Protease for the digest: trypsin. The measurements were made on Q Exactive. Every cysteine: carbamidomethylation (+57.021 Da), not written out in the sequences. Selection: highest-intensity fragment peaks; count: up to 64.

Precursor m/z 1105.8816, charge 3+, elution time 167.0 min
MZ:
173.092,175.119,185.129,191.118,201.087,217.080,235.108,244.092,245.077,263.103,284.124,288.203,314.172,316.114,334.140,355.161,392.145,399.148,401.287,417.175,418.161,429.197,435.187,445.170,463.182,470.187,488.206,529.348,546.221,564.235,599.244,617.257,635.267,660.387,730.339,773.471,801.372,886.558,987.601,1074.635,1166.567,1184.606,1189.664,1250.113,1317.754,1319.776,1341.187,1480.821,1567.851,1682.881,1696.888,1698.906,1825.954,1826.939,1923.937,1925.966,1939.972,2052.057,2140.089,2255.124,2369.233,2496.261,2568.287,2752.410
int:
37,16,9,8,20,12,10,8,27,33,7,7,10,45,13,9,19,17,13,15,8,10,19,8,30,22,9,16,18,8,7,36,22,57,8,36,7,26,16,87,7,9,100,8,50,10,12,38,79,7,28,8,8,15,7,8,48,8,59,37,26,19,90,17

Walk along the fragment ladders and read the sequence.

Taking the precursor at m/z 1105.8816 with its charge of 3+, we get a neutral mass of 3314.623 Da.

y ions: C-terminus first, starting mass water plus a proton (19.018):
y1 175.119: +156.101 = R
y2 288.203: +113.084 = L/I
y3 401.287: +113.084 = L/I
y4 529.348: +128.061 = Q
y5 660.387: +131.039 = M
y6 773.471: +113.084 = L/I
y7 886.558: +113.087 = L/I
y8 987.601: +101.043 = T
y9 1074.635: +87.034 = S
y10 1189.664: +115.029 = D
y11 1317.754: +128.090 = K
y12 1480.821: +163.067 = Y
y13 1567.851: +87.030 = S
y14 1696.888: +129.037 = E
y16 1939.972: +243.084 = maybe D + Q, or E + N, or G + W; order not shown
y18 2140.089: +200.117 = maybe L/I + S, or T + V; order not shown
y19 2255.124: +115.035 = D
y ion 2568.287: +313.163 = residues left unassigned
y ion 2752.410: +184.123 = maybe A + L/I; order not shown
Subtract the last y ion from the whole peptide (MH+): 563.22 = residues left unassigned

The b series goes from the N-terminus, and its starting value is a proton (1.007):
b2 173.092: +172.085 = maybe A + T; order not shown
b4 435.187: +262.095 = maybe D + F, or M + M; order not shown
b5 564.235: +129.048 = E
b6 635.267: +71.032 = A

Given the precursor mass, the b ion at 635.267 and the y ion at 2568.287 break bonds that are 113.08 apart: L/I

Partial sequence: <gap 172.085><gap 262.095>EAL<gap 313.163>D<gap 200.117><gap 243.084>ESYKDSTLLMQLLR. L stands for leucine or isoleucine, which have the same mass.

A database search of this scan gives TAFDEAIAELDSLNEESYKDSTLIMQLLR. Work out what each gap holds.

The gap of 172.085 is TA, calculated 172.085.
The gap of 262.095 is FD, calculated 262.095.
The gap of 313.163 is AEL, calculated 313.164.
The gap of 200.117 is SL, calculated 200.116.
The gap of 243.084 is NE, calculated 243.086.
Its calculated mass is 3314.623 Da, and the precursor gives 3314.623.

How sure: 90%
Competing matches: TAFDEAIAELDTLNEDSYKDSTLIMQLLR, probability 10%
Ion assignments for the first candidate: 173.092 b2, 175.119 y1, 185.129 AI internal, 201.087 EA internal, 217.080 ES internal, 235.108 FD-CO internal, 244.092 NE internal, 245.077 DE internal, 263.103 FD internal, 288.203 y2, 314.172 EAI internal, 316.114 DEA internal, 334.140 AFD internal, 392.145 FDE internal, 401.287 y3, 417.175 b4-H2O, 429.197 DEAI internal, 435.187 b4, 463.182 AFDE internal, 529.348 y4, 546.221 b5-H2O, 564.235 b5, 617.257 b6-H2O, 635.267 b6, 660.387 y5, 730.339 b7-H2O, 773.471 y6, 801.372 b8-H2O, 886.558 y7, 987.601 y8, 1074.635 y9, 1184.606 y20++, 1189.664 y10, 1317.754 y11, 1341.187 y23++, 1480.821 y12, 1567.851 y13, 1696.888 y14, 1939.972 y16, 2140.089 y18, 2255.124 y19, 2568.287 y22, 2752.410 y24